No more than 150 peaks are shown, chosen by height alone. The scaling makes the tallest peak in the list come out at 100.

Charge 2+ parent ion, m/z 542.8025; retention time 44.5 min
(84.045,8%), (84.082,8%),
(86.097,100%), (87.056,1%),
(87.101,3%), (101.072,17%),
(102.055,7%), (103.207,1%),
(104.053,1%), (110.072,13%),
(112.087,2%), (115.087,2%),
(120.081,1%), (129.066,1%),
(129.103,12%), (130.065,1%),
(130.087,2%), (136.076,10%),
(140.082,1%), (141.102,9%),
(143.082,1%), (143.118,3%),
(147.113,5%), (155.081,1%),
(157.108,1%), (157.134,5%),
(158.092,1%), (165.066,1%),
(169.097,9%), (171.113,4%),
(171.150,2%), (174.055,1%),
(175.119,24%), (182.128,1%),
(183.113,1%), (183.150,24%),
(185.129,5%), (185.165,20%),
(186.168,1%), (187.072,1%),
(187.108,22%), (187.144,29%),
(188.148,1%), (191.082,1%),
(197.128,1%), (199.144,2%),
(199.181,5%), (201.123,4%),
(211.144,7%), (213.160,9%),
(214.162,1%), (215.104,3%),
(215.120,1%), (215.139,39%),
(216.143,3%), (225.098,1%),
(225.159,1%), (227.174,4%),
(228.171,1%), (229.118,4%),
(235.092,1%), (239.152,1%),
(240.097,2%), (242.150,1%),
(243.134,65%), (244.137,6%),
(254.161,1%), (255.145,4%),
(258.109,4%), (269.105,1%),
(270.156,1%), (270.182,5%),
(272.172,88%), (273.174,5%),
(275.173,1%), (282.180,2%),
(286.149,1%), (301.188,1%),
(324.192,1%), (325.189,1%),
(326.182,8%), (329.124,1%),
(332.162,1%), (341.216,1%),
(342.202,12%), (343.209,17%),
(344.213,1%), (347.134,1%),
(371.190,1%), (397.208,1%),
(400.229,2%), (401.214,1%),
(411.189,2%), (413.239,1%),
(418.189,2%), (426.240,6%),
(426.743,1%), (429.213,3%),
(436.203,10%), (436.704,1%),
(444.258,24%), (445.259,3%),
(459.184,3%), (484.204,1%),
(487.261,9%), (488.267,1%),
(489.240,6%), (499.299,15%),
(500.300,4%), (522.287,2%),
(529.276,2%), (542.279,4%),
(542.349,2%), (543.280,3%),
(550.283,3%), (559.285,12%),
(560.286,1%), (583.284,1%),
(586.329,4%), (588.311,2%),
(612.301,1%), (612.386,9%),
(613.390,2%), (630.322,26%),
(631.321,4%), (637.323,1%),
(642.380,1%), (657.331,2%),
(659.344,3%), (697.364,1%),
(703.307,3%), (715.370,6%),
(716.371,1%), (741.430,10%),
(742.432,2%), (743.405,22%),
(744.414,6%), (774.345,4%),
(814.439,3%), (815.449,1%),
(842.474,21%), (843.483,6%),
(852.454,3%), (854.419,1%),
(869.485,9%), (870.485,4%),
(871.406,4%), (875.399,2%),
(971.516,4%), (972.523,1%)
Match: LEVLADTPAR
Assignment confidence: very strong
Modifications: none; Formula: C47H81N13O16; Calculated monoisotopic mass: 1083.5924 Da; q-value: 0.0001; Protein match: Oxidoreductase domain protein (Pden_1680, A1B2N3); Position in protein: 40-49; Organism: Paracoccus denitrificans; Neutral mass: 1083.590 Da; Order not fixed by the main ion series: P8-A9
Labelled peaks: 84.045 imm E-H2O, 86.097 imm L/I, 87.101 imm L/I M+1, 102.055 imm E, 112.087 imm R-NH3, 141.102 internal-PA-CO, 157.108 y_1-H2O, 157.134 internal-LA-CO, 158.092 y_1-NH3, 169.097 internal-PA, 175.119 y_1, 185.129 internal-LA, 185.165 internal-VL-CO, 186.168 internal-VL-CO M+1, 187.072 internal-AD, 201.123 internal-EV-CO, 213.160 internal-VL, 214.162 internal-VL M+1, 215.139 a_2, 216.143 a_2 M+1, 229.118 internal-EV, 243.134 b_2, 244.137 b_2 M+1, 324.192 b_3-H2O, 326.182 y_3-NH3, 342.202 b_3, 343.209 y_3, 344.213 y_3 M+1, 413.239 internal-EVLA, 444.258 y_4, 445.259 y_4 M+1, 559.285 y_5, 560.286 y_5 M+1, 630.322 y_6, 631.321 y_6 M+1, 743.405 y_7, 744.414 y_7 M+1, 842.474 y_8, 843.483 y_8 M+1, 971.516 y_9, 972.523 y_9 M+1
Probably co-isolated: EKPAEGEIIAVGEGAR [z=3] - 489.240 y_5, 588.311 y_6, 612.301 b_6, 659.344 y_7

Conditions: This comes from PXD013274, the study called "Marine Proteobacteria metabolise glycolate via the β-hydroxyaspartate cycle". The sample comes from Paracoccus denitrificans PD1222. Recorded for this sample: strain: PD1222; material: cells; time: mid-exponential phase; extract: SDS lysate, tryptic peptides (SP3). The digest was prepared with trypsin. The experiment used Q Exactive as its mass spectrometer.